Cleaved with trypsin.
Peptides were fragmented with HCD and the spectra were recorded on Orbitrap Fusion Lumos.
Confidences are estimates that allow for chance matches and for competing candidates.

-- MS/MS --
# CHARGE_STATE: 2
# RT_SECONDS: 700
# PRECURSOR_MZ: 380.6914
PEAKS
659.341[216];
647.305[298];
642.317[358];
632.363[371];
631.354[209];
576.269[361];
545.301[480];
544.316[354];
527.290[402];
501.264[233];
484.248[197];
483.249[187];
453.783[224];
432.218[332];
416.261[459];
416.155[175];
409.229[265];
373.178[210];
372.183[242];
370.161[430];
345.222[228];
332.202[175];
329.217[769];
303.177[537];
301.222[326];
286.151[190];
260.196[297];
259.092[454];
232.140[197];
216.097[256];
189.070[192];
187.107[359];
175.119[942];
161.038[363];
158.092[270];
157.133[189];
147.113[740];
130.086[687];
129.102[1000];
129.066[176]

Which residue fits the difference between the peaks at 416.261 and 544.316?
The peaks are 128.055 apart, matching glutamine (Q) with residue mass 128.059.

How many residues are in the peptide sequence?
Residues: 7.

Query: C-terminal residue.
Arginine, written R.

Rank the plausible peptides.
M[Oxidation]S[Dehydrated]QALGR - very likely, 90%

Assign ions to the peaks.
175.119 is y1, 232.140 is y2, 345.222 is y3, 416.261 is y4, 544.316 is y5, 416.155 is b4, 158.092 is y1-NH3, 527.290 is y5-NH3, 189.070 is a2, 372.183 is prec-NH3^2

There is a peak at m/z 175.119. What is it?
That peak, m/z 175.119, is y1: the last residue (R), charge 1+.

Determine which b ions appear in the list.
b4.

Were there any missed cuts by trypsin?
Zero missed sites.